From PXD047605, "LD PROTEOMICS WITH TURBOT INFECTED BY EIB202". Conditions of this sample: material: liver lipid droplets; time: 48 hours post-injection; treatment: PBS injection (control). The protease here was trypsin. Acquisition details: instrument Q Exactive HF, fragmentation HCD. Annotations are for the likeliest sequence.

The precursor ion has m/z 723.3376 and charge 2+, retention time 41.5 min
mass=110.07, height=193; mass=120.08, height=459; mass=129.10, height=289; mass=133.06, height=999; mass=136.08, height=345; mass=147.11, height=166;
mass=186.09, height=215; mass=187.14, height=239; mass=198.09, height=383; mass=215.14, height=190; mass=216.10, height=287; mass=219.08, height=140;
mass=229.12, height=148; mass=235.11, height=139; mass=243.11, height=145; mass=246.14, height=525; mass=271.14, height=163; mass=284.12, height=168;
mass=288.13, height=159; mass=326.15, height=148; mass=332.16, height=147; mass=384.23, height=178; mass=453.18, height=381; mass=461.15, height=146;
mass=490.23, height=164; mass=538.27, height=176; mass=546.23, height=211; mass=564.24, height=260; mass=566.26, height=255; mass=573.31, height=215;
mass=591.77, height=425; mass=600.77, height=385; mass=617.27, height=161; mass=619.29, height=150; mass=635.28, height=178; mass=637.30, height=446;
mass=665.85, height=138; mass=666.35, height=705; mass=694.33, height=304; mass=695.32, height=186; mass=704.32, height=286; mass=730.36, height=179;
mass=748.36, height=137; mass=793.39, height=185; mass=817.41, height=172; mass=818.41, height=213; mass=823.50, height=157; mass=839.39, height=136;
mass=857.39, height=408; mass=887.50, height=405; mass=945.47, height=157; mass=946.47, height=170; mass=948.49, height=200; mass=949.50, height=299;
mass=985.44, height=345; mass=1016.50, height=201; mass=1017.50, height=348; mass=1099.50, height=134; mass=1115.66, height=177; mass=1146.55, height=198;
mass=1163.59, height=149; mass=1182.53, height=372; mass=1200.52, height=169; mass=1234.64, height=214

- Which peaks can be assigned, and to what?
  133.06 is y1 +N, 246.14 is y2 +I, 235.11 is b2 +FS, 453.18 is b4 +AM(+15.99), 566.26 is b5 +L, 637.30 is b6 +A, 694.33 is b7 +G, 857.39 is b8 +Y, 985.44 is b9 +Q, 1099.50 is b10 +N, 1200.52 is b11 +T, 229.12 is y2-NH3, 288.13 is b3-H2O, 619.29 is b6-H2O, 793.39 is b8-CH4SO, 839.39 is b8-H2O, 1182.53 is b11-H2O, 538.27 is a5, 332.16 is AM(+15.99)L internal, 120.08 is F immonium, 136.08 is Y immonium

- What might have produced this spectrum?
  FSAM(+15.99)LAGYQNTIN (0.99)

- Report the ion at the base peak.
  m/z 133.06 = y1; the last residue (N), charge 1+.